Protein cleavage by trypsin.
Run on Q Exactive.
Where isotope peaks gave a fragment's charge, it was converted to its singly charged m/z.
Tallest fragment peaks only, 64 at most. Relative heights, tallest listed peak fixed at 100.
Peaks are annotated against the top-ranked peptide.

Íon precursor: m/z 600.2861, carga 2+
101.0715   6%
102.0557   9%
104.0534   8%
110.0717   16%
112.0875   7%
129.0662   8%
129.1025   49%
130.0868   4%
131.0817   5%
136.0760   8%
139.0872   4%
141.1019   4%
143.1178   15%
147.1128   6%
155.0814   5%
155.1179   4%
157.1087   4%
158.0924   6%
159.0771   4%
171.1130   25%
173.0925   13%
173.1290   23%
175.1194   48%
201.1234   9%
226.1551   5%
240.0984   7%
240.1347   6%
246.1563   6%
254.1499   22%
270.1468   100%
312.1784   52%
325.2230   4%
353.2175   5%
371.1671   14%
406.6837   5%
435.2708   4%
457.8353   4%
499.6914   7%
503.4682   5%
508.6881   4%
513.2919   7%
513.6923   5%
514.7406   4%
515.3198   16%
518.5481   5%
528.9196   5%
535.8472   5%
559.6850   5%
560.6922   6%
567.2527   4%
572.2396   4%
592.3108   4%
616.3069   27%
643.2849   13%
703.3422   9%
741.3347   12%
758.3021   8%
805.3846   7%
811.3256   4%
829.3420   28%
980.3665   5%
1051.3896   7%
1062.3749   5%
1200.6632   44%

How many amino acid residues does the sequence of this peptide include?
The peptide has 11 residues.

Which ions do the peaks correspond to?
y1 175.1194, y2 312.1784, y5 643.2849, y6 758.3021, y7 829.3420, b2 171.1130, y1-H2O 157.1087, y1-NH3 158.0924, y7-H2O 811.3256, b3-H2O 254.1499, b4-H2O 353.2175, a2 143.1178, imm H 110.0717, imm R-NH3 112.0875

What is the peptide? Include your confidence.
VATVADTDDHR
Chance of being right: 99%

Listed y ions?
y1, y2, y5, y6 and y7.